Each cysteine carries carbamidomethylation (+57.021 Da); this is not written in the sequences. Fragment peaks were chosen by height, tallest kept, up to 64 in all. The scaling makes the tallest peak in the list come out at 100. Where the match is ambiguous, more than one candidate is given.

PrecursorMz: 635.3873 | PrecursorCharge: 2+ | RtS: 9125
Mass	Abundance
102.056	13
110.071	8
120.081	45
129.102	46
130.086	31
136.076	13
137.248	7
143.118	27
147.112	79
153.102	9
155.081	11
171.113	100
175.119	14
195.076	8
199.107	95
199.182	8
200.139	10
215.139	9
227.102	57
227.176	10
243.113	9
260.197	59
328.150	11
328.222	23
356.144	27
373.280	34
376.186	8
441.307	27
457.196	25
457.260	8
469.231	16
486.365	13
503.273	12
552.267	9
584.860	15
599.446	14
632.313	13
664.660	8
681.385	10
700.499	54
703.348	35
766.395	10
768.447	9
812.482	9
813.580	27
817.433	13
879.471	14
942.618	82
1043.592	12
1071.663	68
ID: TPEELTLLLIK
Match confidence: firm
Modifications: none; Precursor error: +0.7 ppm; Share of listed intensity explained: 77%; Backbone bonds with an ion: 10 of 10; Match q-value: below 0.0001; Precursor neutral mass: 1268.760 Da
Explained peaks: imm(E) = 102.056, y1-H2O = 129.102, y1-NH3 = 130.086, y1 = 147.112, a2 = 171.113, b2 = 199.107, int. LL-CO = 199.182, int. LT = 215.139, int. PE = 227.102, int. LL = 227.176, y2 = 260.197, b3 = 328.150, int. LTL = 328.222, int. PEE = 356.144, y3 = 373.280, int. LTLL = 441.307, b4 = 457.196, int. PEEL = 469.231, y4 = 486.365, b5-H2O = 552.267, y10^2 = 584.860, y5 = 599.446, y6 = 700.499, b7-H2O = 766.395, y7 = 813.580, b8-H2O = 879.471, y8 = 942.618, y9 = 1071.663

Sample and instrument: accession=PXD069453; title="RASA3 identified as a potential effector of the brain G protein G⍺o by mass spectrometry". The sample was taken from Mus musculus. The sample: material: whole brain lysate immunoprecipitate; treatment: anti-Gαo IP, GTPγS; dose: 100 µM nucleotide; extract: gel plug in-gel tryptic digest. The proteins were cleaved with trypsin. Analysis was carried out on Q Exactive Plus.